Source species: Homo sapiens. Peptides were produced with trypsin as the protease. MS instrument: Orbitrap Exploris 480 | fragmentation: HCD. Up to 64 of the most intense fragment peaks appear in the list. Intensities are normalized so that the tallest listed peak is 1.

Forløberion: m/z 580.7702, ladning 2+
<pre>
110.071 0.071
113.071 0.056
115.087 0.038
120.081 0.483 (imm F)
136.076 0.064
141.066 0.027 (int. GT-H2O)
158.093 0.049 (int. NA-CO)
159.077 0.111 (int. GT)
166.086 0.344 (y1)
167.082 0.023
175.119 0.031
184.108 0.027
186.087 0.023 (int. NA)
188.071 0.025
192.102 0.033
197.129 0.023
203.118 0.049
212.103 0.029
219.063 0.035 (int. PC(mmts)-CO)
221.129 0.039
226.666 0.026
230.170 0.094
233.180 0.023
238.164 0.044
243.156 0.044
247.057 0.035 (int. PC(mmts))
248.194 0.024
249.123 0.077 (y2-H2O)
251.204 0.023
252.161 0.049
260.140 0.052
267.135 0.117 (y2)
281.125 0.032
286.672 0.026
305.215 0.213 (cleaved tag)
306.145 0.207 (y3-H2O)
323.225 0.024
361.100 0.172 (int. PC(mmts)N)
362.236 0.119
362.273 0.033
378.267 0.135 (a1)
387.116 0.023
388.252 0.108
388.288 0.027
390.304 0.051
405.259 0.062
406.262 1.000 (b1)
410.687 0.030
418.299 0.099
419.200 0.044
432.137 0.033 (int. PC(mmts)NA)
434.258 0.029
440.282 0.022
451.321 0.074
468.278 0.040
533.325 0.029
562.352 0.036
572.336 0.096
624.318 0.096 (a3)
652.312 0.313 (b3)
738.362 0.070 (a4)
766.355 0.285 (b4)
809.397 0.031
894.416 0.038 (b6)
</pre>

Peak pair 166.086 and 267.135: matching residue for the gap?
That is a gap of 101.049, so it matches threonine (T) (residue mass 101.048).

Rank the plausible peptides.
(tmtpro)-TPC(mmts)NAGTF
Confidence: very likely
Could also be: none close

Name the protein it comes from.
Mitotic checkpoint protein BUB3 (BUB3, O43684), residues 127 to 134.